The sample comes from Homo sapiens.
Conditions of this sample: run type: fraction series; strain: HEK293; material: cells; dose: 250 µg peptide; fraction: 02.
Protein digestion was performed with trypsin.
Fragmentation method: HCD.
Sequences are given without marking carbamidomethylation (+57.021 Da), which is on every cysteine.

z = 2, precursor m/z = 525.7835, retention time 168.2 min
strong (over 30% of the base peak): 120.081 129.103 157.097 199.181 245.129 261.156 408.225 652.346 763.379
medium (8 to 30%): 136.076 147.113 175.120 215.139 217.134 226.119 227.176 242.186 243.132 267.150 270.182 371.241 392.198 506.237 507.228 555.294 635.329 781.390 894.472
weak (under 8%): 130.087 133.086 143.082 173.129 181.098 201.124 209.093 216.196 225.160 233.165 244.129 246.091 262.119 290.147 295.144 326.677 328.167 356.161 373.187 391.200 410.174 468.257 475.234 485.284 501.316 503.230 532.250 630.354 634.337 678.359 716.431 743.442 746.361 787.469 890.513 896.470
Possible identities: {"[+43.0058]-LIEPFFNK": "very high, 99%"}
Modifications: carbamylation on the N-terminus
Formula: C51H75N11O13
Monoisotopic mass: 1049.5546 Da
Explained intensity: 72%
Cleavages seen: 7 of 7
Species: Homo sapiens
Stretches of unproven order: none
Annotated peaks: y5 (652.346) | a1 (129.103) | b1 (157.097) | immonium F (120.081) | y6-18 (763.379) | y3 (408.225) | int(PF) (245.129) | y2 (261.156) | b2 (270.182) | int(PF-28) (217.134) | y4 (555.294) | y7 (894.472) | y6 (781.390) | int(IE) (243.132) | int(PFF) (392.198) | int(FF-28) (267.150) | int(IE-28) (215.139) | y1 (147.113) | int(PFFN) (506.237) | a2 (242.186) | y2-17 (244.129) | y5^2+ (326.677) | y6^2+ (391.200) | y1-17 (130.087) | int(FF) (295.144) | int(FN) (262.119)